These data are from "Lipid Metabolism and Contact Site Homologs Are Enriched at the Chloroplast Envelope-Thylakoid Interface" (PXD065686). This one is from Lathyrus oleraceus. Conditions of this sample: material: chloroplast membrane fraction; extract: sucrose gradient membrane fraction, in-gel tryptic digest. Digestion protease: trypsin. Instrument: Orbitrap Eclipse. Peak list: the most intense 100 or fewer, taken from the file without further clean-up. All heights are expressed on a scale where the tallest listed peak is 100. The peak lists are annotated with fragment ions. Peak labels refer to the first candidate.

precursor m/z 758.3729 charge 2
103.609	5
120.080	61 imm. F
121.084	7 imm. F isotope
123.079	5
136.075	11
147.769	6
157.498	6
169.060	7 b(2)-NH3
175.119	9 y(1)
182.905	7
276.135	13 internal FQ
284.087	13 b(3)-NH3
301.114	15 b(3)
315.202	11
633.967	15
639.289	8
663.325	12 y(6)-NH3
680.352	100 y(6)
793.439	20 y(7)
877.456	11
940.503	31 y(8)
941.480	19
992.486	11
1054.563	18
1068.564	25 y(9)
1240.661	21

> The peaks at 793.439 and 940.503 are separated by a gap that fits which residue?
The interval measures 147.064 and matches phenylalanine (F), residue mass 147.068.

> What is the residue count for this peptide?
13 residues in total.

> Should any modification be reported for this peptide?
No modifications to list.

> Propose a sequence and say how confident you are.
GQDFQFIPFGFGR
ID confidence: 99%

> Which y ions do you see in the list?
y1, y6, y7, y8 and y9.